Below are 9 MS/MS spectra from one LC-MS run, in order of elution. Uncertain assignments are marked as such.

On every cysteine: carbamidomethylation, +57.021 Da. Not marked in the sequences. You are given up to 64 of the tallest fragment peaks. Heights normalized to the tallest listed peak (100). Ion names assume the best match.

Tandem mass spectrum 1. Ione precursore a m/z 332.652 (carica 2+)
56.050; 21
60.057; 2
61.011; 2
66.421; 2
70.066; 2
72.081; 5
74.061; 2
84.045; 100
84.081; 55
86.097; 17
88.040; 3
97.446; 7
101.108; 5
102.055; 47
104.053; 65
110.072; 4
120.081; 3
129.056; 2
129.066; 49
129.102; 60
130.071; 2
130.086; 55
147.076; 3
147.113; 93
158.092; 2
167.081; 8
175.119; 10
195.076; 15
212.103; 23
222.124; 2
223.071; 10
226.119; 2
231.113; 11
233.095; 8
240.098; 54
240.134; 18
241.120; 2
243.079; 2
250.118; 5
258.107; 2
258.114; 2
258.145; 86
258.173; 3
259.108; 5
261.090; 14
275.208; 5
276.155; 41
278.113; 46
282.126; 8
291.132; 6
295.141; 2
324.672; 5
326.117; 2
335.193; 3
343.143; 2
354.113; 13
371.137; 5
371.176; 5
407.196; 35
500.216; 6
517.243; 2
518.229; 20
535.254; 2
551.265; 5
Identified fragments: -
Best hit: unidentified
Neutral mass: 663.289 Da

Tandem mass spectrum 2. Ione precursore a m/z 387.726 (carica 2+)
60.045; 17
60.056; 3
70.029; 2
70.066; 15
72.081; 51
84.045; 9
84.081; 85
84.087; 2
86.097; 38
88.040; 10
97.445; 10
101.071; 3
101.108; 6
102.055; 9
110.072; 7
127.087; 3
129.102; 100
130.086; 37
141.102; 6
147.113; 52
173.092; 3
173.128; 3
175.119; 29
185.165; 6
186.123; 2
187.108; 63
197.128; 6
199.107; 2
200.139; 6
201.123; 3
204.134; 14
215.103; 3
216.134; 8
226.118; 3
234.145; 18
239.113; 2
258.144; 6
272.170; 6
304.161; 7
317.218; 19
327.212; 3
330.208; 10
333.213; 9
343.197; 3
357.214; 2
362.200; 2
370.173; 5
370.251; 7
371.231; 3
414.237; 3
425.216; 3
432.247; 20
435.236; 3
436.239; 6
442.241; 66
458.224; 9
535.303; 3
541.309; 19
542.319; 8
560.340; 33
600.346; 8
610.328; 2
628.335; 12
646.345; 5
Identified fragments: 147.113 is y1+, 234.145 is y2+, 333.213 is y3+, 327.212 is b3+, 442.241 is b4+, 541.309 is b5+, 628.335 is b6+, 129.102 is y1-H2O+, 130.086 is y1-NH3+, 216.134 is y2-H2O+, 425.216 is b4-NH3+, 610.328 is b6-H2O+, 600.346 is a6+, 60.045 is imm. S, 72.081 is imm. V, 84.081 is imm. K-NH3, 86.097 is imm. L/I, 88.040 is imm. D, 101.108 is imm. K
Best hit: RGLDVSK
Probability correct: 45%
Other possibilities: RGIDVSK (20%)
Neutral mass: 773.437 Da

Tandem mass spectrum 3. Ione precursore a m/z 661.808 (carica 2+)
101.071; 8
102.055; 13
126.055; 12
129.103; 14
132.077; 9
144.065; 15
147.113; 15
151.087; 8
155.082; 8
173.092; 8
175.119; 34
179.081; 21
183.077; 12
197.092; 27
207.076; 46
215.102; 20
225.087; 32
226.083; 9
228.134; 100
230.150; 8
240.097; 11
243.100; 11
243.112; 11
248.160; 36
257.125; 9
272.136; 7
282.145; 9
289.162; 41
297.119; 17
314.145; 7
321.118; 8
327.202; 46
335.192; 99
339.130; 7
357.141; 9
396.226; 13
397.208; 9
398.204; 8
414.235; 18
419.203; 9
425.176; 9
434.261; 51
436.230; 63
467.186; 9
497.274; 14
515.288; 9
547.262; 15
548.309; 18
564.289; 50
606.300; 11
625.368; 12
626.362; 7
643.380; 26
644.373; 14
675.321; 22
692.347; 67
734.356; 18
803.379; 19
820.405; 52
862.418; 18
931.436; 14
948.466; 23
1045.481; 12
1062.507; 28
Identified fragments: -
Best hit: none found
Neutral mass: 1321.601 Da

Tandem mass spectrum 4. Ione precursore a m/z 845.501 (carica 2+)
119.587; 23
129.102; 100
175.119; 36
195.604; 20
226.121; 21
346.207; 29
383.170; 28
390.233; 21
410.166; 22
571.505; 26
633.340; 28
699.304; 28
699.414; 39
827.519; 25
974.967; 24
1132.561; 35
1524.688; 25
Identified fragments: -
Best hit: no peptide assigned
Neutral mass: 1688.987 Da

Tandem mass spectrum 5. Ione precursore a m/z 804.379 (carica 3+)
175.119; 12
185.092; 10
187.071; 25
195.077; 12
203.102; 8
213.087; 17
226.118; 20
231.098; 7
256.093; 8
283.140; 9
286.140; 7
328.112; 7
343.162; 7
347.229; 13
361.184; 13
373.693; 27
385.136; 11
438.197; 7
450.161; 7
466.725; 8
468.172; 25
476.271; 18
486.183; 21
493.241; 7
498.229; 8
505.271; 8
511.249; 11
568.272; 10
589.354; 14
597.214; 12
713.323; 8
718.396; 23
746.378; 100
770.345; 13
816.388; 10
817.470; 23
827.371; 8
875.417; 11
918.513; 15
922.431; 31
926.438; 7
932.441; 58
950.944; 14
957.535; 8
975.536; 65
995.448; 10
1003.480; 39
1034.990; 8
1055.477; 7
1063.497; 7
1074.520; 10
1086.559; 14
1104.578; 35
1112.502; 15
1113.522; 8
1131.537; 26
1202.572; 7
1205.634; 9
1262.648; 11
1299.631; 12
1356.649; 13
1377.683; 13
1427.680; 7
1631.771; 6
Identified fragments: -
Best hit: no peptide assigned
Neutral mass: 2410.115 Da

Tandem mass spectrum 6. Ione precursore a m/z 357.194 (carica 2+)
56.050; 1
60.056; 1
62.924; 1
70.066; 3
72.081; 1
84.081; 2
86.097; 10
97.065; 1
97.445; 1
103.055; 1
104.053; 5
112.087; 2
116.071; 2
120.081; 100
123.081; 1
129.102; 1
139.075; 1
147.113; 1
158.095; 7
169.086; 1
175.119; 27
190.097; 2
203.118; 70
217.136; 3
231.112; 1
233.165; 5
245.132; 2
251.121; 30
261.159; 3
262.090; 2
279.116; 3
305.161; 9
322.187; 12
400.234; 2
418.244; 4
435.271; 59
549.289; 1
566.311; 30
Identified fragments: -
Best hit: unknown
Neutral mass: 712.373 Da

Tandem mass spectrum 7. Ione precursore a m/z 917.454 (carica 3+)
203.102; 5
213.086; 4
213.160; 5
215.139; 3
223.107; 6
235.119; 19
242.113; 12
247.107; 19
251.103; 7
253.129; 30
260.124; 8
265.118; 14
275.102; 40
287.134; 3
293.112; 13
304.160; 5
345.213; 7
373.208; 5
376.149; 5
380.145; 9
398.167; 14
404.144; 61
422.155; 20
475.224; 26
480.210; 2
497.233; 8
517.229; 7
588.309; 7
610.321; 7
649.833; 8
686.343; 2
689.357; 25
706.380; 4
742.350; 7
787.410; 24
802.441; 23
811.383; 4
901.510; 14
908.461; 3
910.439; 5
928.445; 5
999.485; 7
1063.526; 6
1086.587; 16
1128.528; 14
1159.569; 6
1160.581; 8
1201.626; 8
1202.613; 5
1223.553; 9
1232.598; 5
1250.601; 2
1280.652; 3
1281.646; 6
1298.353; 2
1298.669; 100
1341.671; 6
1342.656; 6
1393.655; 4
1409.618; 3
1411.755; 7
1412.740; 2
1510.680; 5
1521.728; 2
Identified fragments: -
Best hit: no reliable match
Neutral mass: 2749.340 Da

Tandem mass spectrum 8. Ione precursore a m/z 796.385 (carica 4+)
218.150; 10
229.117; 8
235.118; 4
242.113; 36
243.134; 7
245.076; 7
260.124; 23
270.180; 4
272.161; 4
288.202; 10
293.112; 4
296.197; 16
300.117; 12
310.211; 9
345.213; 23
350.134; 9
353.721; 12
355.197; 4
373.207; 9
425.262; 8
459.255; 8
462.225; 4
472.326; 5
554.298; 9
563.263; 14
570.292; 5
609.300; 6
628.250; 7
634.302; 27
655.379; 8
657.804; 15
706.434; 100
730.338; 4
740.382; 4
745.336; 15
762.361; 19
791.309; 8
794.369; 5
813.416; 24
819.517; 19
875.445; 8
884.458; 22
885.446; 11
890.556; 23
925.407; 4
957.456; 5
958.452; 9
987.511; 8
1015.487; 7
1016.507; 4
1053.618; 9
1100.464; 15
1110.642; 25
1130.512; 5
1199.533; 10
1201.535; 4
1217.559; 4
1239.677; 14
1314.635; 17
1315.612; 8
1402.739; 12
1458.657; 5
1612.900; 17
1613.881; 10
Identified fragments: -
Best hit: no peptide assigned
Neutral mass: 3181.511 Da
Some peaks fit a peptide that may have been co-isolated: TTGIVMDSGDGVTHTVPIYEGYALPHAILR (4+), giving 260.124 is b3+, 288.202 is y2+, 373.207 is b4+, 472.326 is y4+, 706.434 is y6+, 819.517 is y7+, 890.556 is y8+, 1053.618 is y9+, 1110.642 is y10+, 1239.677 is y11+, 1402.739 is y12+

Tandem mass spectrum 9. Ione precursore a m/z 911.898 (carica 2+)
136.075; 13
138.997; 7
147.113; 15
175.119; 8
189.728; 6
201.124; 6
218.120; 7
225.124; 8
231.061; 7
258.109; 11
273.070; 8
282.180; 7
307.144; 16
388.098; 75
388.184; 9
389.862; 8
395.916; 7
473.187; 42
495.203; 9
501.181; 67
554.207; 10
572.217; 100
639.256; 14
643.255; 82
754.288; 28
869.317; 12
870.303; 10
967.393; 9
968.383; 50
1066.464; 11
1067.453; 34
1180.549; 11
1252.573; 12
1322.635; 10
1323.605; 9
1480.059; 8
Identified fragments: -
Best hit: no reliable match
Neutral mass: 1821.781 Da

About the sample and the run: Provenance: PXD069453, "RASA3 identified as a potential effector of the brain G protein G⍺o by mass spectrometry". The sample comes from Mus musculus. The study asks whether activated Gαo directly binds effector proteins in the brain. Gαo complexes were immunopurified from mouse brain lysates pretreated with GDP or GTPγS, with control IgG immunoprecipitations as negative controls, in triplicate, and analysed by LC-MS/MS to find proteins enriched with active Gαo. Proteins were digested with trypsin. Fragmentation: HCD; instrument: Q Exactive Plus.